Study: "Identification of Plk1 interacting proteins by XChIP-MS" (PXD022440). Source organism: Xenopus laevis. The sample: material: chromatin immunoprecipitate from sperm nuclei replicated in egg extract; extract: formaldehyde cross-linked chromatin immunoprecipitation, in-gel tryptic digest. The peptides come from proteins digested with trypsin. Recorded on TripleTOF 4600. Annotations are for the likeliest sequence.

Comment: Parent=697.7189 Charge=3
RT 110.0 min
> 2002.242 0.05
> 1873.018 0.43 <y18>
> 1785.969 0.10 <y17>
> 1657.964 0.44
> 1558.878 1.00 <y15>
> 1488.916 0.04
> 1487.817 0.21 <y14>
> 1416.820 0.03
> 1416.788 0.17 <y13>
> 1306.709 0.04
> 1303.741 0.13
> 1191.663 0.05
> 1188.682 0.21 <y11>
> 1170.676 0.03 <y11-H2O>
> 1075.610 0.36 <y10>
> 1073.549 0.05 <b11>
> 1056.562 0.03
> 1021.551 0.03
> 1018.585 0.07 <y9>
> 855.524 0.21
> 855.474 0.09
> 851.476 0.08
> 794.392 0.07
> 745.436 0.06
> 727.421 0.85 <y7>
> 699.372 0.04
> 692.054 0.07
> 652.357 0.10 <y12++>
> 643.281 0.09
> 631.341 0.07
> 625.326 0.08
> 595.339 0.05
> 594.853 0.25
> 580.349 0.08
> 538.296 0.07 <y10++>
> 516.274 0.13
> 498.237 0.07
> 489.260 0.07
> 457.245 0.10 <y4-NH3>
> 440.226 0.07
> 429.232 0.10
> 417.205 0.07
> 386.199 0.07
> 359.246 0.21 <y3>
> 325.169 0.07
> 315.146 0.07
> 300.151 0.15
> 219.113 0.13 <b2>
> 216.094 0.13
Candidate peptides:
- FASQVAALDIGYKPGVDAIR [99%]
Molecular formula: C95H151N25O28; Calculated monoisotopic mass: 2090.1160 Da; Precursor error: +9.0 ppm; Intensity explained: 57%; Neutral mass: 2090.135 Da; Residues whose order the peaks leave open: F1-A2, Q4-V5, Y12-K13, P14-D17, A18-R20